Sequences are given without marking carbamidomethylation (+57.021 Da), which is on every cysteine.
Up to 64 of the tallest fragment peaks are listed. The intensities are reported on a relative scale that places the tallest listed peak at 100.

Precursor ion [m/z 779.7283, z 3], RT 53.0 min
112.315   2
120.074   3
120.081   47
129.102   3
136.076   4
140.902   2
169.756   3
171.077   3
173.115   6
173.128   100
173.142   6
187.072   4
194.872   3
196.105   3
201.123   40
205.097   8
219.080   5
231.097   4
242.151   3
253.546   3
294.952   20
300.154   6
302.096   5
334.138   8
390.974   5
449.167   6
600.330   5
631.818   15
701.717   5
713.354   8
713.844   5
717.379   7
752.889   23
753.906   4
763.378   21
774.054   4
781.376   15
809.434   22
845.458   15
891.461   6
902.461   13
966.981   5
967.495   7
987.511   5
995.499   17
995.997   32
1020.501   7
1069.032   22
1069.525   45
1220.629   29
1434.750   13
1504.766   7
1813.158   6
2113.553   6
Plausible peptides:
- SIFGEDALANVSIEKPIHQGPD (99%)
Chemical formula: C103H161N27O35 | Theoretical neutral mass: 2336.1648 Da | Mass error: -0.8 ppm | Matched intensity: 66% | Protein's organism: Homo sapiens | Observed mass: 2336.163 Da
Ions assigned: {"a2+": 173.13, "Imm-F": 120.08, "b2+": 201.12, "y19++ 13C": 996.00, "y11+": 1220.63, "y14++": 752.89, "y20++": 1069.03, "y15++": 809.43, "y7+": 763.38, "y19++": 995.50, "y17++": 902.46, "int(FG)": 205.10, "int(FGE)": 334.14, "y13++": 717.38, "y14+": 1504.77, "y9+": 1020.50, "int(FGED)": 449.17, "int(DAL)": 300.15, "y8+": 891.46, "int(GED)": 302.10, "y18++": 966.98, "y2+": 231.10, "prec-NH3+++": 774.05, "int(GE)": 187.07}

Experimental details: The sample was sourced from Homo sapiens. These are HCD spectra.